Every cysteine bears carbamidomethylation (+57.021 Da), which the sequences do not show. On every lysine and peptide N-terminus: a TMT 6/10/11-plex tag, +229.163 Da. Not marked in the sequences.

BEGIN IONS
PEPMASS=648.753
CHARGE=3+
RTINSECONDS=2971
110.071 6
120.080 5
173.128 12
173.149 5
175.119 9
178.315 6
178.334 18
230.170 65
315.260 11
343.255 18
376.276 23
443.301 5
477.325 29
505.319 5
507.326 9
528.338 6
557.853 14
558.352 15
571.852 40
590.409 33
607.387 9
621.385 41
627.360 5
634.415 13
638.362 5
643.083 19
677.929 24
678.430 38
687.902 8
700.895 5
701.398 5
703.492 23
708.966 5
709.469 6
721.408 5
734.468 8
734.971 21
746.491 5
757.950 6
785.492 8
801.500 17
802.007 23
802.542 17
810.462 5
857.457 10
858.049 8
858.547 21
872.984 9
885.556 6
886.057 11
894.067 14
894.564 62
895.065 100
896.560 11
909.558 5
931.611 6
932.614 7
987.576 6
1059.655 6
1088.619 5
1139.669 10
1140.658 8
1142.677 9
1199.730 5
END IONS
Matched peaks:
mz,ion
376.276,y1 +K
477.325,y2 +T
590.409,y3 +I
703.492,y4 +I
931.611,y6 +EV
1059.655,y7 +Q
708.966,y8^2 +K
801.500,y10^2 +GQ
343.255,b1 +L
528.338,b3 +GQ
443.301,b4^2 +K
507.326,b5^2 +Q
571.852,b6^2 +E
621.385,b7^2 +V
677.929,b8^2 +I
734.468,b9^2 +I
315.260,a1
643.083,precursor-17^3
230.170,tag ion
678.430,b8^2 iso1
709.469,y8^2 iso1
802.007,y10^2 iso1
Top hit: LGQKQEVIITK (firm, 99%)
Modifications: only the fixed ones
Elemental formula: C80[13C]12H161N18[15N]3O23
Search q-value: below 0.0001
Source protein: Helicase-like transcription factor (HLTF, Q14527)
Location: 949-959
Measured neutral mass: 1943.237 Da
Stretches of unproven order: G2-Q3

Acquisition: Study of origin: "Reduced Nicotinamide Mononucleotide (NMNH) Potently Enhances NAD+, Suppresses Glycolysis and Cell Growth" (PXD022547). The sample under study is from Homo sapiens. Experimental condition: material: cultured cells. Enzymatic digestion was performed using trypsin. The instrument in this experiment was Orbitrap Fusion Lumos; ions were fragmented by HCD.